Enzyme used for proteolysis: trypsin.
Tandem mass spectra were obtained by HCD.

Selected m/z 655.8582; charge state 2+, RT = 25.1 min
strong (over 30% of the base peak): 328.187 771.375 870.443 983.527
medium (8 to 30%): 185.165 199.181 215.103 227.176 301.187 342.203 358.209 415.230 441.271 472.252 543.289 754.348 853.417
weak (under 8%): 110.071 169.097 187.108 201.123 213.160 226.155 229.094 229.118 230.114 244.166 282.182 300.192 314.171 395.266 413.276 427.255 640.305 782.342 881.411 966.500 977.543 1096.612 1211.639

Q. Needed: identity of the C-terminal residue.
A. Lysine, symbol K.

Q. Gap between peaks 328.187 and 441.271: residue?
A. A residue mass of 113.084, that of leucine or isoleucine (L/I), matches the observed gap of 113.084.

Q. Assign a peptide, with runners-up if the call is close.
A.
1) VDILVNNAGGGGPK [99%]

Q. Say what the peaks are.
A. {"771.375": "y9", "870.443": "y10", "328.187": "b3", "983.527": "y11", "472.252": "y6", "215.103": "b2", "543.289": "y7", "754.348": "y9-NH3", "441.271": "b4", "199.181": "internal IL-CO", "342.203": "internal DIL", "227.176": "internal IL", "415.230": "y5", "185.165": "internal LV-CO", "853.417": "y10-NH3", "301.187": "y3", "358.209": "y4", "244.166": "y2", "229.118": "internal DI", "187.108": "a2", "213.160": "internal LV", "201.123": "internal DI-CO", "413.276": "a4", "300.192": "a3", "1096.612": "y12", "966.500": "y11-NH3", "1211.639": "y13", "640.305": "y8-NH3", "226.155": "y2-H2O", "229.094": "internal NN"}

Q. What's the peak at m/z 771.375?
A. Assignment for m/z 771.375: y9, i.e. the last 9 residues (NNAGGGGPK), charge 1+.

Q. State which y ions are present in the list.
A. y2, y3, y4, y5, y6, y7, y9, y10, y11, y12 and y13.